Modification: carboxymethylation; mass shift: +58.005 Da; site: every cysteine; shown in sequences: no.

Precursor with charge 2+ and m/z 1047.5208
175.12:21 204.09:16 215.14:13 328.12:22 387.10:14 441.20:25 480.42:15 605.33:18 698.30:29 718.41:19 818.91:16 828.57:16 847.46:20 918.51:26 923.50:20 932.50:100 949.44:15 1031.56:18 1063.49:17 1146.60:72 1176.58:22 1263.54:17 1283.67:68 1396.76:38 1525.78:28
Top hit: [Formyl]-SDPIQELHDLAEITTLDR (fairly confident, 85%) / S[Formyl]DPIQELHDLAEITTLDR (doubtful, 5%)
The peaks do not settle the modification site.
Molecular formula: C89H144N24O34
Intensity explained: 77%
Bond coverage: 12 of 17
Measured neutral mass: 2093.027 Da
Residues whose order the peaks leave open: S1-D2, L10-A11, T14-D17
Labelled peaks, assuming the first:
y1: 175.12
b3: 328.12
b4: 441.20
y5: 605.33
b6: 698.30
y6: 718.41
y14-NH3²⁺: 818.91
y7: 847.46
y16-H2O²⁺: 923.50
y16²⁺: 932.50
y9: 1031.56
b9: 1063.49
y10: 1146.60
y11: 1283.67
y12: 1396.76
y13: 1525.78

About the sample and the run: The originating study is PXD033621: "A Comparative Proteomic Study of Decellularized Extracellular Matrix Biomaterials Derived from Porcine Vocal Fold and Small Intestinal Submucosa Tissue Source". The sample is from Sus scrofa. Conditions of this sample: material: vocal fold; treatment: decellularized. Proteolysis: trypsin. Spectrometer: Orbitrap Fusion.